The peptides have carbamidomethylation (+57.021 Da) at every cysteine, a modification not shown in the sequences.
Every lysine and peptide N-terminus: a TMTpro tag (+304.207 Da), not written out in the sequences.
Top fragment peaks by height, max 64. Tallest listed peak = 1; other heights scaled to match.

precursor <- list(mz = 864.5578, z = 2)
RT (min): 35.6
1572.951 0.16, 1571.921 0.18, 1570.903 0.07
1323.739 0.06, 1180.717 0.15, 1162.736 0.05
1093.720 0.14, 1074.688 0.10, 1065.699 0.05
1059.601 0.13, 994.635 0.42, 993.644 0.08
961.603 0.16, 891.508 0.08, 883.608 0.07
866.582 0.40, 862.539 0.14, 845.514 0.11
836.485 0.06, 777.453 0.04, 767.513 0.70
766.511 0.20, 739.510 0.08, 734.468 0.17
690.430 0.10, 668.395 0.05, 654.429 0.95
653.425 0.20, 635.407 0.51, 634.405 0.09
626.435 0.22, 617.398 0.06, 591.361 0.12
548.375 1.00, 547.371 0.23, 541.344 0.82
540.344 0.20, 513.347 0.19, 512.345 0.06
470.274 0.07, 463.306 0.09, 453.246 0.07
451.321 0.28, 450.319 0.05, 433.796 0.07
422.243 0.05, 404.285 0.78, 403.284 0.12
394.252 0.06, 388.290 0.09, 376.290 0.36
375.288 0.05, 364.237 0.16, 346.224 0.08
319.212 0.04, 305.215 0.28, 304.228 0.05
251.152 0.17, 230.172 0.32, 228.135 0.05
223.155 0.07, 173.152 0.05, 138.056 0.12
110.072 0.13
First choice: VHLIVQVSPK, very high, 99%
Mods: only the fixed ones
Monoisotopic mass: 1727.0955 Da
Error: +3.2 ppm
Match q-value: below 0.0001
Protein match: Neurotrimin (Ntm, Q99PJ0)
Species: Mus musculus
Precursor neutral mass: 1727.101 Da
Order not fixed by the main ion series: none
Labelled peaks: Imm-H = 110.07 | int(HL-CO) = 223.16 | int(VQ) = 228.14 | int(HL) = 251.15 | cleaved tag = 305.22 | int(HLI) = 364.24 | a1 = 376.29 | b1 = 404.29 | b5++ = 433.80 | y1 = 451.32 | int(HLIV) = 463.31 | a2 = 513.35 | b2 = 541.34 | y2 = 548.38 | y3-H2O = 617.40 | a3 = 626.44 | y3 = 635.41 | b3 = 654.43 | b4 = 767.51 | y5-NH3 = 845.51 | y5 = 862.54 | b5 = 866.58 | y6 = 961.60 | b6 = 994.64 | y7 = 1074.69 | b8-H2O = 1162.74

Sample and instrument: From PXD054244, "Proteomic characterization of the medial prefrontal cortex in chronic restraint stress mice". Taxonomy: Mus musculus. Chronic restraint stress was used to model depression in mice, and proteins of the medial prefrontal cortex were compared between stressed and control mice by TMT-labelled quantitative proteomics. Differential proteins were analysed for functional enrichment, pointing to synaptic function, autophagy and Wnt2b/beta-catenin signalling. The sample: material: medial prefrontal cortex. The protease used was trypsin. Measured on Orbitrap Fusion Lumos.